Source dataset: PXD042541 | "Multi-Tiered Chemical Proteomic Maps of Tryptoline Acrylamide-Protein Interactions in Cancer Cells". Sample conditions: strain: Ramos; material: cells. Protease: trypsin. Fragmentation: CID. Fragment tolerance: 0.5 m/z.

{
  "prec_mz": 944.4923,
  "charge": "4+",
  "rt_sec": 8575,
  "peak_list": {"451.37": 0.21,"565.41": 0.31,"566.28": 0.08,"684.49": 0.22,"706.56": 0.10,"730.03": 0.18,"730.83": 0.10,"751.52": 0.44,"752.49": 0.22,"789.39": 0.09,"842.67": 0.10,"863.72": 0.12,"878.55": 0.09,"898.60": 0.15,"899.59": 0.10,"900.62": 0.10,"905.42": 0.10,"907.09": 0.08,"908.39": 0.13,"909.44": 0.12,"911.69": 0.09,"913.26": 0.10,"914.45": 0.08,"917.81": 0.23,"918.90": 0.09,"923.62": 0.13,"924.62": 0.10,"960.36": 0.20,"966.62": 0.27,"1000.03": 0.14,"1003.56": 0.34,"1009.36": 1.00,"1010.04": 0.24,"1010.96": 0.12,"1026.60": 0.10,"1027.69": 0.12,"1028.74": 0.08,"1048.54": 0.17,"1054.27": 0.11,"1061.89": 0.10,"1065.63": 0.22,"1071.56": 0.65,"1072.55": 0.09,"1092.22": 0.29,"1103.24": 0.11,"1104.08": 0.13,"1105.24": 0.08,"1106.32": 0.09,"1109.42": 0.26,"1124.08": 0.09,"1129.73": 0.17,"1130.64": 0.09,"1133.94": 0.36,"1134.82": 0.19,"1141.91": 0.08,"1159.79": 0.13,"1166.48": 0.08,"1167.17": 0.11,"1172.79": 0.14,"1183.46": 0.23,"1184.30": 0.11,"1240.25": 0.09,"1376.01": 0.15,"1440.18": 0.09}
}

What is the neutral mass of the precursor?
That works out to 3773.940 Da: (m/z − 1.00728) × 4.

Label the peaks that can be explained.
451.37: y1+
565.41: y2+
566.28: y2+ M+1
730.03: y6++
751.52: y3+
752.49: y3+ M+1
898.60: y4+
899.59: y4+ M+1
1026.60: y5+
1133.94: y13++
1183.46: y14++

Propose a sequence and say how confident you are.
FNQLNEDVTHVIVGDYDDELK[+304.2071]QFWNK[+304.2071]
Certainty: 99%
Other candidates: n/a